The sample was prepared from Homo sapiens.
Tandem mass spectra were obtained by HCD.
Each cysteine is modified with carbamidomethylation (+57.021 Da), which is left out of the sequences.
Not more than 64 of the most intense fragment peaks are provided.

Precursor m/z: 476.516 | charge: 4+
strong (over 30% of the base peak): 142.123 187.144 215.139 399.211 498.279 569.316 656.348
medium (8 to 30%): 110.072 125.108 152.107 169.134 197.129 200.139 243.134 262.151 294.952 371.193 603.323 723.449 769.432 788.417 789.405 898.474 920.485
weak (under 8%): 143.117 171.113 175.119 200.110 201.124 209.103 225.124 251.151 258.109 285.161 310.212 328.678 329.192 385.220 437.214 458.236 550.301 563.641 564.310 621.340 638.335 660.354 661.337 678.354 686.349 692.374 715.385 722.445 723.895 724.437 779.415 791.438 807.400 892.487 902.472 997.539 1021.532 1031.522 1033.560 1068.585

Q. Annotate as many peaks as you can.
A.
- 175.119: y(1) +R
- 262.151: y(2) +S
- 399.211: y(3) +H
- 200.110: y(3) 2+
- 498.279: y(4) +V
- 569.316: y(5) +A
- 285.161: y(5) 2+
- 656.348: y(6) +S
- 328.678: y(6) 2+
- 769.432: y(7) +I
- 385.220: y(7) 2+
- 898.474: y(8) +E
- 997.539: y(9) +V
- 1068.585: y(10) +A
- 603.323: y(11) 2+ +H
- 723.895: y(13) 2+ +QL
- 788.417: y(14) 2+ +E
- 563.641: y(15) 3+ +L
- 215.139: b(2) +LT
- 638.335: y(6)-H2O
- 715.385: y(13)-NH3 2+
- 779.415: y(14)-H2O 2+
- 197.129: b(2)-H2O
- 310.212: b(3)-H2O
- 187.144: a(2)
- 143.117: AV-CO internal
- 171.113: AV internal
- 201.124: IS internal
- 209.103: HA internal
- 225.124: LE-H2O internal
- 243.134: LE internal
- 251.151: LH internal
- 258.109: EQ internal
- 371.193: LEQ internal
- 437.214: HAVE internal
- 110.072: imm(H)

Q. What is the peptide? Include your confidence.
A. LTLEQLHAVEISAVHSR
Conf.: 0.99

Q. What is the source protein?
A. Tudor-interacting repair regulator protein (NUDT16L1, Q9BRJ7), residues 117 to 133.

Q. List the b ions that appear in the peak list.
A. b2.

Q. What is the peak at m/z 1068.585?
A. Ion: y(10). m/z: 1068.585. Corresponds to the last 10 residues (AVEISAVHSR), charge 1+.

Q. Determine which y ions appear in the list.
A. y1, y2, y3, y4, y5, y6, y7, y8, y9, y10, y11, y13, y14 and y15.